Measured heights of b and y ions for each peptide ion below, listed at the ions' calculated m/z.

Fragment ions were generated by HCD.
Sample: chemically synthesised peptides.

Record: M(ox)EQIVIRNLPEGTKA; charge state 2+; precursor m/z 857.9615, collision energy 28
218.15 : 0.287 [y2]
277.09 : 0.139 [b2]
319.20 : 0.088 [y3]
376.22 : 0.323 [y4]
405.14 : 0.361 [b3]
500.77 : 0.077 [b8^2+]
518.23 : 0.180 [b4]
602.31 : 1.000 [y6]
617.30 : 0.219 [b5]
715.40 : 0.085 [y7]
719.92 : 0.348 [y13^2+]
730.38 : 0.067 [b6]
784.44 : 0.078 [y14^2+]
813.44 : 0.234 [b14^2+]
829.44 : 0.094 [y8]
886.48 : 0.102 [b7]
985.54 : 0.193 [y9]
1098.63 : 0.231 [y10]
1113.61 : 0.896 [b9]
1197.69 : 0.200 [y11]
1310.78 : 0.089 [y12]
1339.70 : 0.236 [b11]
1497.77 : 0.157 [b13]

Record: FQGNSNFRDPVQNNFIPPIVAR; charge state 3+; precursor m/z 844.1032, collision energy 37
175.12 : 0.182 [y1]
246.16 : 0.026 [y2]
276.13 : 0.135 [b2]
278.18 : 0.056 [y5^2+]
326.71 : 0.106 [y6^2+]
333.16 : 0.032 [b3]
345.22 : 0.050 [y3]
458.31 : 0.029 [y4]
555.36 : 0.290 [y5]
652.41 : 1.000 [y6]
765.50 : 0.188 [y7]
912.57 : 0.076 [y8]
951.44 : 0.017 [b8]
1026.61 : 0.087 [y9]
1066.47 : 0.066 [b9]
1128.09 : 0.099 [y20^2+]
1140.65 : 0.070 [y10]
1262.59 : 0.055 [b11]
1268.71 : 0.034 [y11]
1464.83 : 0.040 [y13]

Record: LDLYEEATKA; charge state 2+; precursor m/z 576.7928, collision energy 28
218.15 : 0.198 [y2]
229.12 : 0.885 [b2]
319.20 : 0.135 [y3]
342.20 : 0.413 [b3]
390.23 : 0.154 [y4]
406.20 : 0.059 [y7^2+]
462.74 : 0.213 [y8^2+]
505.27 : 0.039 [b4]
519.28 : 0.252 [y5]
532.27 : 0.034 [b9^2+]
634.31 : 0.035 [b5]
648.32 : 0.760 [y6]
763.35 : 0.036 [b6]
811.38 : 1.000 [y7]
834.39 : 0.038 [b7]
924.47 : 0.873 [y8]
935.44 : 0.051 [b8]
1039.49 : 0.531 [y9]

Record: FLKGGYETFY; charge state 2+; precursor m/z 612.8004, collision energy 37
182.08 : 1.000 [y1]
261.16 : 0.128 [b2]
329.15 : 0.413 [y2]
333.68 : 0.008 [b6^2+]
389.25 : 0.050 [b3]
398.21 : 0.031 [b7^2+]
446.28 : 0.091 [b4]
448.73 : 0.020 [b8^2+]
503.30 : 0.104 [b5]
539.27 : 0.010 [y9^2+]
666.36 : 0.180 [b6]
795.40 : 0.171 [b7]
896.45 : 0.164 [b8]
964.44 : 0.061 [y8]
1043.52 : 0.021 [b9]

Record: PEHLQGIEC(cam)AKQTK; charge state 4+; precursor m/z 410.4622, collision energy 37
147.11 : 0.421 [y1]
182.58 : 0.060 [b3^2+]
227.10 : 0.069 [b2]
248.16 : 0.164 [y2]
303.16 : 0.077 [b5^2+]
331.67 : 0.069 [b6^2+]
364.16 : 1.000 [b3]
368.19 : 0.196 [y6^2+]
376.22 : 0.194 [y3]
388.20 : 0.096 [y10^3+]
388.21 : 0.096 [b7^2+]
432.72 : 0.067 [y7^2+]
477.25 : 0.154 [b4]
504.31 : 0.207 [y4]
517.77 : 0.082 [y9^2+]
575.35 : 0.197 [y5]
662.33 : 0.240 [b6]
735.38 : 0.213 [y6]
775.41 : 0.076 [b7]
864.42 : 0.207 [y7]

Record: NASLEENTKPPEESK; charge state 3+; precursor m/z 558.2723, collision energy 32
147.11 : 0.218 [y1]
186.09 : 0.465 [b2]
234.14 : 0.315 [y2]
273.12 : 0.061 [b3]
343.67 : 0.125 [y6^2+]
363.19 : 0.060 [y3]
515.26 : 0.105 [y9^2+]
579.79 : 0.215 [y10^2+]
589.28 : 0.103 [y5]
644.31 : 0.427 [y11^2+]
686.34 : 1.000 [y6]
700.85 : 0.327 [y12^2+]
744.36 : 0.732 [y13^2+]
779.88 : 0.106 [y14^2+]
814.43 : 0.102 [y7]
915.48 : 0.045 [y8]
1029.52 : 0.056 [y9]

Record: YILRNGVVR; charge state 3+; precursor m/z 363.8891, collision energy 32
175.12 : 0.564 [y1]
274.19 : 0.094 [y2]
350.71 : 0.101 [y6^2+]
390.24 : 0.019 [b3]
407.26 : 1.000 [y7^2+]
430.28 : 0.089 [y4]
463.80 : 0.673 [y8^2+]
544.32 : 0.230 [y5]
700.42 : 0.015 [y6]

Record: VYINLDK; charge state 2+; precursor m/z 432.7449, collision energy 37
147.11 : 0.526 [y1]
262.14 : 1.000 [y2]
263.14 : 0.189 [b2]
375.22 : 0.702 [y3]
376.22 : 0.026 [b3]
489.27 : 0.123 [y4]
602.35 : 0.079 [y5]
765.41 : 0.058 [y6]

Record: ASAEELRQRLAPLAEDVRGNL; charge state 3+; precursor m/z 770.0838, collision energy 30
132.10 : 0.034 [y1]
159.08 : 0.038 [b2]
521.28 : 0.061 [b9^2+]
542.29 : 0.093 [y10^2+]
558.34 : 0.695 [y5]
577.81 : 0.031 [y11^2+]
577.82 : 0.031 [b10^2+]
613.34 : 0.059 [b11^2+]
673.36 : 0.040 [y6]
718.40 : 0.032 [b13^2+]
753.92 : 0.023 [b14^2+]
757.38 : 0.027 [b7]
776.43 : 0.042 [y14^2+]
802.41 : 0.038 [y7]
818.44 : 0.051 [b15^2+]
873.44 : 0.053 [y8]
875.96 : 1.000 [b16^2+]
925.49 : 0.025 [b17^2+]
986.53 : 0.037 [y9]
1032.05 : 0.031 [b19^2+]
1083.58 : 0.114 [y10]
1154.62 : 0.029 [y11]
1267.70 : 0.022 [y12]

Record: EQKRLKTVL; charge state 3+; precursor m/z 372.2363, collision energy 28
132.10 : 1.000 [y1]
231.17 : 0.048 [y2]
258.11 : 0.018 [b2]
365.25 : 0.066 [y6^2+]
392.25 : 0.069 [b6^2+]
429.30 : 0.122 [y7^2+]
442.77 : 0.125 [b7^2+]
492.30 : 0.326 [b8^2+]
493.33 : 0.063 [y8^2+]
542.30 : 0.015 [b4]
783.48 : 0.057 [b6]
884.53 : 0.010 [b7]

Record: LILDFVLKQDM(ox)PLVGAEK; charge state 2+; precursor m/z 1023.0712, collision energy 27
147.11 : 0.057 [y1]
227.18 : 0.254 [b2]
276.16 : 0.136 [y2]
340.26 : 0.057 [b3]
347.19 : 0.071 [y3]
404.21 : 1.000 [y4]
455.29 : 0.205 [b4]
503.28 : 0.360 [y5]
602.35 : 0.228 [b5]
672.86 : 0.068 [y12^2+]
701.42 : 0.628 [b6]
713.42 : 0.423 [y7]
715.39 : 0.049 [b12^2+]
771.93 : 0.086 [b13^2+]
795.93 : 0.631 [y14^2+]
814.51 : 0.252 [b7]
821.47 : 0.118 [b14^2+]
849.98 : 0.043 [b15^2+]
853.45 : 0.232 [y15^2+]
860.45 : 0.448 [y8]
909.99 : 0.578 [y16^2+]
942.60 : 0.083 [b8]
950.02 : 0.054 [b17^2+]
975.48 : 0.233 [y9]
1070.66 : 0.246 [b9]
1103.54 : 0.592 [y10]
1185.69 : 0.500 [b10]
1231.64 : 0.751 [y11]
1332.72 : 0.345 [b11]
1344.72 : 0.625 [y12]
1443.79 : 0.237 [y13]
1542.86 : 0.162 [b13]
1590.86 : 0.070 [y14]
1641.93 : 0.379 [b14]
1698.95 : 0.062 [b15]
1705.88 : 0.111 [y15]
1769.99 : 0.080 [b16]
1818.97 : 0.067 [y16]
1899.03 : 0.045 [b17]

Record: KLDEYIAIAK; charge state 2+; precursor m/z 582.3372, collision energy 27
147.11 : 0.335 [y1]
218.15 : 0.407 [y2]
242.19 : 0.146 [b2]
331.23 : 0.096 [y3]
357.21 : 0.102 [b3]
402.27 : 0.118 [y4]
417.22 : 0.036 [b7^2+]
486.26 : 0.041 [b4]
515.36 : 0.067 [y5]
649.32 : 0.044 [b5]
678.42 : 0.093 [y6]
762.40 : 0.106 [b6]
807.46 : 0.158 [y7]
833.44 : 0.308 [b7]
922.49 : 1.000 [y8]
946.52 : 0.347 [b8]
1017.56 : 0.263 [b9]
1035.57 : 0.826 [y9]

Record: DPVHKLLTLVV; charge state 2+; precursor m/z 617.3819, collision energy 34
118.09 : 0.207 [y1]
213.09 : 0.169 [b2]
217.15 : 0.724 [y2]
312.16 : 0.226 [b3]
330.24 : 0.030 [y3]
402.24 : 0.087 [b7^2+]
449.21 : 0.213 [b4]
452.77 : 0.350 [b8^2+]
461.81 : 0.057 [y8^2+]
509.31 : 1.000 [b9^2+]
558.84 : 0.530 [b10^2+]
559.87 : 0.151 [y10^2+]
577.31 : 0.094 [b5]
690.39 : 0.200 [b6]
785.55 : 0.035 [y7]
803.48 : 0.256 [b7]
904.53 : 0.214 [b8]
922.61 : 0.131 [y8]
1017.61 : 0.344 [b9]
1021.68 : 0.021 [y9]
1116.68 : 0.044 [b10]